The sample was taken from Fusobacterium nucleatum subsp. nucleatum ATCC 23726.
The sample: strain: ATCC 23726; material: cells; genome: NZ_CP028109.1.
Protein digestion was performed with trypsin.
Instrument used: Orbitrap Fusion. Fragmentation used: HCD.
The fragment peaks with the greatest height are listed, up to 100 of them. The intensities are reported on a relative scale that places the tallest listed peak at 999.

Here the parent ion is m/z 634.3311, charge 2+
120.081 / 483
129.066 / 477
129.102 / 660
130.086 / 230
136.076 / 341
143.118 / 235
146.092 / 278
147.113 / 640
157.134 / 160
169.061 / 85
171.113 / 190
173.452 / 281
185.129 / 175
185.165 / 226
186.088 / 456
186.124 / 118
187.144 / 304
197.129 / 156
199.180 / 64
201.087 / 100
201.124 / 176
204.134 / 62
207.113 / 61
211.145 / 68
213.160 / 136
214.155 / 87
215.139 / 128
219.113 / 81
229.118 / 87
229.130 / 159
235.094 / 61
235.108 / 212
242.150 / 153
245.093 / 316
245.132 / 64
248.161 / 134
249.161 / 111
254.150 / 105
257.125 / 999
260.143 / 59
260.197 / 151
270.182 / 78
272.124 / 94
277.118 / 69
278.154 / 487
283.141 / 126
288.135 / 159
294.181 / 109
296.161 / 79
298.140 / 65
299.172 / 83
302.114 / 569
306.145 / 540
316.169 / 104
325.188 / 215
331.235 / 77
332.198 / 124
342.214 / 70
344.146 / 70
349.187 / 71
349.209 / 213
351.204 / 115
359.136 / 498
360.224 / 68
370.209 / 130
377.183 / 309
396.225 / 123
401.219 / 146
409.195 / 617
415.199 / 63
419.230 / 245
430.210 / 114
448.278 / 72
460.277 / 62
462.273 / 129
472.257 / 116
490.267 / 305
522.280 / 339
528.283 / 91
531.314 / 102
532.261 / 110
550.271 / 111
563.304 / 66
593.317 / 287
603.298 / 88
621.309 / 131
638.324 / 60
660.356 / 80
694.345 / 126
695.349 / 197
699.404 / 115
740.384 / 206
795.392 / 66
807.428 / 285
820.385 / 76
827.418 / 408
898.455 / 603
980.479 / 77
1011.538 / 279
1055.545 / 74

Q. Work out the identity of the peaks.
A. 257.125 [b3], 129.102 [y1-H2O], 147.113 [y1], 409.195 [y3], 898.455 [y8], 306.145 [int. ASF], 278.154 [y2], 120.081 [Imm-F], 129.066 [b2], 827.418 [y7], 522.280 [y4], 377.183 [int. ASFA], 593.317 [y5], 1011.538 [y9], 419.230 [int. LASF], 130.086 [y1-NH3], 740.384 [y6], 288.135 [int. ASF-H2O], 229.130 [a3], 370.209 [b4], 332.198 [int. FAL], 316.169 [int. ALM], 528.283 [b6], 299.172 [int. GQL], 342.214 [a4], 260.143 [y2-H2O]

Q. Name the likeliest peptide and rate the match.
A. AGQLASFALMMK
Reliability: 0.99
Apparently also in the isolation window: VAADGKYDYIFEAEALK, 3+, precursor 634.99. Ions: 171.113 [b2], 242.150 [b3], 260.197 [y2], 331.235 [y3], 460.277 [y4], 531.314 [y5], 660.356 [y6], 807.428 [y7], 820.385 [b8]